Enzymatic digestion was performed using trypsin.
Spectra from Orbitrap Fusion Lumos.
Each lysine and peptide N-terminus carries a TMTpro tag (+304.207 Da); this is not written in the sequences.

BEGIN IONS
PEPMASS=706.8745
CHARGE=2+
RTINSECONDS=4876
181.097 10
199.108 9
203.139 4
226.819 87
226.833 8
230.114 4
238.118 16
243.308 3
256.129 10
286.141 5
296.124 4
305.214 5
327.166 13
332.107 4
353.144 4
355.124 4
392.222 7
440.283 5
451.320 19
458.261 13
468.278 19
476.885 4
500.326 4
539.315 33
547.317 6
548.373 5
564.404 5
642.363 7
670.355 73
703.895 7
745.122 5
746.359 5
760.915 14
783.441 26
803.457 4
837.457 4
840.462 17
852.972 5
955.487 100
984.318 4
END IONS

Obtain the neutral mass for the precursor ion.
From (m/z − 1.00728) × 2 we get 1411.734 Da.

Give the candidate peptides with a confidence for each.
YAMIGDPTGAL - 99%

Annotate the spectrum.
| m/z | ion |
|---|---|
| 955.49 | b6 |
| 670.36 | b3 |
| 539.32 | b2 |
| 783.44 | b4 |
| 468.28 | b1 |
| 840.46 | b5 |
| 238.12 | internal PTG-H2O |
| 327.17 | internal PTGA |
| 458.26 | y5 |
| 181.10 | internal PT-H2O |
| 256.13 | internal PTG |
| 199.11 | internal PT |
| 642.36 | a3 |
| 305.21 | intact tag |
| 440.28 | a1 |
| 286.14 | internal IGD |
| 230.11 | internal TGA |
| 203.14 | y2 |

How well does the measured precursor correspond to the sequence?
The calculated m/z is 706.8744, so the error is +0.2 ppm.

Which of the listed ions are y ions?
y2 and y5.

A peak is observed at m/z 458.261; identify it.
What appears at m/z 458.261 is y5, namely the last 5 residues (PTGAL), charge 1+.